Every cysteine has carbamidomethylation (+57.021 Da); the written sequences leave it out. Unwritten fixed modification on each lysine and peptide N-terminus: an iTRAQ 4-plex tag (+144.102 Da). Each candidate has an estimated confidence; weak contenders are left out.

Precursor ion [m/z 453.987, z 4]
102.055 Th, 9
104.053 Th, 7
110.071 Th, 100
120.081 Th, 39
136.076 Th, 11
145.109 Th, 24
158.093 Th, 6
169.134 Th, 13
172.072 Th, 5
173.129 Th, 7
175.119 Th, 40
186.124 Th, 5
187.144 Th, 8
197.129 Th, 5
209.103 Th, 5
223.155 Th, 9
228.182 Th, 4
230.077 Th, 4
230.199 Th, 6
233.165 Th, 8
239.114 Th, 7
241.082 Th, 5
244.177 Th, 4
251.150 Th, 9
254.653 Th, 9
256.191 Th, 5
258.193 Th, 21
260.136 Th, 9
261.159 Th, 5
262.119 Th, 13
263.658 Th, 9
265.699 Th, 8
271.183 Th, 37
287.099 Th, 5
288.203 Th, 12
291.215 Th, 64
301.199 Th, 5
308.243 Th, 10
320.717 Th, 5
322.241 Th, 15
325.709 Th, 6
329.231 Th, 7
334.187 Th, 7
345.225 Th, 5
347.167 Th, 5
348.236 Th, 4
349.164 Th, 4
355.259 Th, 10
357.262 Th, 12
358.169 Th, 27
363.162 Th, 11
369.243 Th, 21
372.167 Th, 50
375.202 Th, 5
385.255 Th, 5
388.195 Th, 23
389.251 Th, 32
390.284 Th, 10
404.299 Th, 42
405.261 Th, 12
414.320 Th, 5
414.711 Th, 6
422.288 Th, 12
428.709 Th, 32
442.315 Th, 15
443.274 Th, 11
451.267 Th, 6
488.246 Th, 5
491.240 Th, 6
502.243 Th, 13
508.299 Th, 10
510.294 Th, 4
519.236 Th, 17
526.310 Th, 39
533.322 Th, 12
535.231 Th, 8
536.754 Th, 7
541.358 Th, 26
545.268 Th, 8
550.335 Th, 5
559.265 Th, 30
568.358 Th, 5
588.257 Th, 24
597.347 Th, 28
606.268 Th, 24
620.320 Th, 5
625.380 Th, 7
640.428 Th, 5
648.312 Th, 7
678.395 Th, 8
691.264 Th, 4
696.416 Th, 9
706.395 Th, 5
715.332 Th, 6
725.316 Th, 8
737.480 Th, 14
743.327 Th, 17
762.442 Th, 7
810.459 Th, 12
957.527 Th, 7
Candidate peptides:
#1 DQMSHLFNVAHTLR	confident
Chemical formula: C76[13C]3H125N24[15N]O22S; Intensity explained: 53%; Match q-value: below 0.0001; From protein: Multifunctional protein CAD (Cad, B2RQC6); Residues: 1935-1948; Species: Mus musculus; Residues the ladder does not order: none
Marked peaks: immonium M = 104.053; immonium H = 110.071; immonium F = 120.081; whole tag = 145.109; y1-NH3 = 158.093; y1 = 175.119; y3-H2O 2+ = 186.124; internal AH = 209.103; internal HL-CO = 223.155; internal LF-CO = 233.165; internal HT = 239.114; internal HL = 251.150; y4-H2O 2+ = 254.653; b1 = 260.136; internal LF = 261.159; internal FN = 262.119; y4 2+ = 263.658; y2 = 288.203; b5-H2O 2+ = 363.162; b5 2+ = 372.167; internal LFN = 375.202; b2 = 388.195; y3 = 389.251; b6 2+ = 428.709; a3 = 491.240; b7 2+ = 502.243; y4-H2O = 508.299; b3 = 519.236; y4 = 526.310; b8 2+ = 559.265; b4-H2O = 588.257; y5 = 597.347; b4 = 606.268; y6 = 696.416; a5 = 715.332; b5-H2O = 725.316; b5 = 743.327; y7 = 810.459; y8 = 957.527

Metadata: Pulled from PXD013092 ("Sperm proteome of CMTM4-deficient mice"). Taxon: Mus musculus. Recorded for this sample: material: sperm; itraq mix: Cmtm4 knockout and wild type. Protein digestion was performed with trypsin. Data were collected on Q Exactive.